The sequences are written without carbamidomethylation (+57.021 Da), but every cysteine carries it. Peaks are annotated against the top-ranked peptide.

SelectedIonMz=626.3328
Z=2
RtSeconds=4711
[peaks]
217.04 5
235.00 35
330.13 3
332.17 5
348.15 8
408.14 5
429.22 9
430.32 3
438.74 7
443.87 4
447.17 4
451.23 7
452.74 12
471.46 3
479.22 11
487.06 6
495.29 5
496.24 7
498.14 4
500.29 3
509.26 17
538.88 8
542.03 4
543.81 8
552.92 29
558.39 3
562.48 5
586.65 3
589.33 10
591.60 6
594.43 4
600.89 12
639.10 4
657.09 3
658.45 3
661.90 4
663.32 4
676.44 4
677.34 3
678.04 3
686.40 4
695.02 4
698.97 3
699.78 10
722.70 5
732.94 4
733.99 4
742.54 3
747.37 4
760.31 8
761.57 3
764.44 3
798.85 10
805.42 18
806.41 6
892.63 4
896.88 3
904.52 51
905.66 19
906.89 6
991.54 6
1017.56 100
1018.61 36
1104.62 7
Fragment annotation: 235.00 y2 | 348.15 y3 | 447.17 y4 | 663.32 y6 | 589.33 b5 | 676.44 b6 | 805.42 b7 | 904.52 b8 | 452.74 b8 2+ | 1017.56 b9 | 509.26 b9 2+ | 1104.62 b10 | 552.92 b10 2+ | 217.04 y2-H2O | 330.13 y3-H2O | 429.22 y4-H2O | 658.45 b6-H2O | 543.81 b10-H2O 2+ | 430.32 y4-H2O isotope | 806.41 b7 isotope | 905.66 b8 isotope | 1018.61 b9 isotope
Peptide: GVRLYSEVISE (99%)
Formula: C55H90N14O19 | Precursor mass error: +0.3 ppm | Intensity explained: 65% | Backbone bonds with an ion: 6 of 10 | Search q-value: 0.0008 | Observed mass: 1250.651 Da

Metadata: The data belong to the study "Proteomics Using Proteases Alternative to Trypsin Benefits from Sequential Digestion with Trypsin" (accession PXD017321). Taxonomy: Schizosaccharomyces pombe OY26. The sample: strain: oy26; material: whole cell lysate; extract: in-gel digest with GluC. The protease here was Glu-C. Mass spectrometer LTQ Orbitrap Elite, fragmentation CID. Fragments were measured at unit resolution, so match them within 0.5 m/z.